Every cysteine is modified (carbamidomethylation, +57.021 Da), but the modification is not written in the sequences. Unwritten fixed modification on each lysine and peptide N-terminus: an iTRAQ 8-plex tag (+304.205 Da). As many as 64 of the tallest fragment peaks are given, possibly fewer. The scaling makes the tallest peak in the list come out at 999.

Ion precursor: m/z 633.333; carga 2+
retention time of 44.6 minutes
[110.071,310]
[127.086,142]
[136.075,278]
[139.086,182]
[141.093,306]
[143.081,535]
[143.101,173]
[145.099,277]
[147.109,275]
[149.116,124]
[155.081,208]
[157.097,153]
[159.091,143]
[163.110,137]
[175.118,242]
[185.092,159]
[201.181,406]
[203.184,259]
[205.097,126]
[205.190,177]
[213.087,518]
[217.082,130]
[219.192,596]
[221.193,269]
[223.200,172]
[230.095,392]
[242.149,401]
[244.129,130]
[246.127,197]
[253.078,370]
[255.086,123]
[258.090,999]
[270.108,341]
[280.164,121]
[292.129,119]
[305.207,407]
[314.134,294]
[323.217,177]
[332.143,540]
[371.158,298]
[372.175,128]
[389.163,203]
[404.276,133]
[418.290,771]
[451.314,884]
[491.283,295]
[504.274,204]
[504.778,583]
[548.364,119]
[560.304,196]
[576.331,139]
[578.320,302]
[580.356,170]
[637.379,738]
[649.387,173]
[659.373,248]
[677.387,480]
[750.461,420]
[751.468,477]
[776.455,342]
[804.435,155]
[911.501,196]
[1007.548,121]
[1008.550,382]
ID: WSVVTGPDT
Assignment confidence: secure
Other contenders: -
Modified residues: only the fixed ones
Molecular formula: C50[13C]7H88N13[15N]O18
Theoretical neutral mass: 1264.6606 Da
Intensity explained: 19%
Cleavages seen: 6 of 8
Protein's organism: Penaeus vannamei
Residues the ladder does not order: P7-T9
Assignments: 159.091: imm(W), 217.082: y2-H2O, 314.134: y3-H2O, 332.143: y3, 371.158: y4-H2O, 389.163: y4, 491.283: b1, 560.304: b2-H2O, 578.320: b2, 649.387: a3, 659.373: b3-H2O, 677.387: b3, 776.455: b4

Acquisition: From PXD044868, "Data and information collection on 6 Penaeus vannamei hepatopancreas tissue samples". Sample organism: Penaeus vannamei. Recorded for this sample: material: hepatopancreas; treatment: white spot syndrome virus infection; time: 12 h post infection. Proteins were proteolysed with trypsin. Instrument | Q Exactive HF.